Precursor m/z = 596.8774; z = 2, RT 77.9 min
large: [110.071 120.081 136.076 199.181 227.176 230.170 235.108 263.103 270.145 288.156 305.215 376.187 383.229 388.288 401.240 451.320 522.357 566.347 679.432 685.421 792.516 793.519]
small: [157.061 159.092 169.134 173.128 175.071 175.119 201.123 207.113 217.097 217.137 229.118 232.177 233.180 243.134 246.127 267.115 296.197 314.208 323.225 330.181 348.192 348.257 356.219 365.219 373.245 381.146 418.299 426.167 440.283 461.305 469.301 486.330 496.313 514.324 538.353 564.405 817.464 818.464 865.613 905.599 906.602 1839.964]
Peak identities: 157.061 = b2-H2O | 173.128 = internal-SI-CO | 175.071 = b2 | 199.181 = internal-IL-CO | 201.123 = internal-SI | 227.176 = internal-IL | 229.118 = internal-ID | 270.145 = b3-H2O | 288.156 = b3 | 296.197 = internal-SIL-H2O | 305.215 = intact tag | 314.208 = internal-SIL | 373.245 = a4 | 383.229 = b4-H2O | 401.240 = b4 | 451.320 = y1 | 486.330 = a5 | 496.313 = b5-H2O | 514.324 = b5 | 566.347 = y2 | 679.432 = y3 | 792.516 = y4 | 905.599 = y5
Putative IDs: {"SSILLIDK(+304.21)": 0.99}
Precursor mass error: +0.3 ppm | Share of listed intensity explained: 54% | Cleavages seen: 6 of 7 | Organism: Rattus norvegicus | Residues the ladder does not order: none

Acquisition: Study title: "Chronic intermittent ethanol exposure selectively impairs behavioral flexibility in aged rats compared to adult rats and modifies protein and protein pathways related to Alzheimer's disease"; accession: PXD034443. Species: Rattus norvegicus. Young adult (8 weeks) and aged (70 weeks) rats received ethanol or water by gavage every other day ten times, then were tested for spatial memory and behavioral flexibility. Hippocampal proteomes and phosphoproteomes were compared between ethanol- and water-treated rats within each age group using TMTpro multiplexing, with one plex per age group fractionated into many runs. Sample details: material: hippocampus; time: young adult (8 weeks old at start); tmt mix: ethanol gavage and water gavage rats; fraction: 3. Digestion of the proteins employed trypsin. Spectra were acquired on Q Exactive HF.